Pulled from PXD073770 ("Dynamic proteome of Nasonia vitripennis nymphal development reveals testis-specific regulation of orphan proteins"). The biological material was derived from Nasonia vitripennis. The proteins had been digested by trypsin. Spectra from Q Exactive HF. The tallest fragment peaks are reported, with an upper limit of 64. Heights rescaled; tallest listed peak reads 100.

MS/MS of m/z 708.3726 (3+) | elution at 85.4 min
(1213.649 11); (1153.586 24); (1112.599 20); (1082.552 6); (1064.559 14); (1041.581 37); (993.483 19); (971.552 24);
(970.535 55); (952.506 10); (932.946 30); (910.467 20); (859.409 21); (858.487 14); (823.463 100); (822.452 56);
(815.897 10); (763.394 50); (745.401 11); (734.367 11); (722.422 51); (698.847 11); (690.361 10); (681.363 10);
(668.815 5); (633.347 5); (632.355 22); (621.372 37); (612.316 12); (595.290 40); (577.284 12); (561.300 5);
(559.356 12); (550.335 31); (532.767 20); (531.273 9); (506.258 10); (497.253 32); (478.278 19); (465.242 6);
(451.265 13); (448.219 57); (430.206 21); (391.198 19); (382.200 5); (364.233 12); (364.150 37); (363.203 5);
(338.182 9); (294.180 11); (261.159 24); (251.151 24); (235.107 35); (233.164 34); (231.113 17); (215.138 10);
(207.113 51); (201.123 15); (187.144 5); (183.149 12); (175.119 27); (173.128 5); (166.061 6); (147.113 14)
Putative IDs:
* IHINPGMFTAAFTTAVIYR (99%)
Precursor mass error: -3.5 ppm
Explained intensity: 50%
Bond coverage: 16 of 18
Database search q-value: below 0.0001
Precursor neutral mass: 2122.096 Da
Order not shown by the fragments: I1-H2, P5-G6
Annotation: y1 175.12; b2 251.15; y2 338.18; b3 364.23; b7²⁺ 382.20; int. FTAA 391.20; y3 451.27; b4 478.28; b9-H2O²⁺ 497.25; b9²⁺ 506.26; b10-H2O²⁺ 532.77; y4 550.34; b11²⁺ 577.28; y5 621.37; b6 632.36; y6 722.42; b7 763.39; y7 823.46; b8 910.47; y8 970.54; b9-H2O 993.48; y9 1041.58; b10 1082.55; y10 1112.60; b11 1153.59; y11 1213.65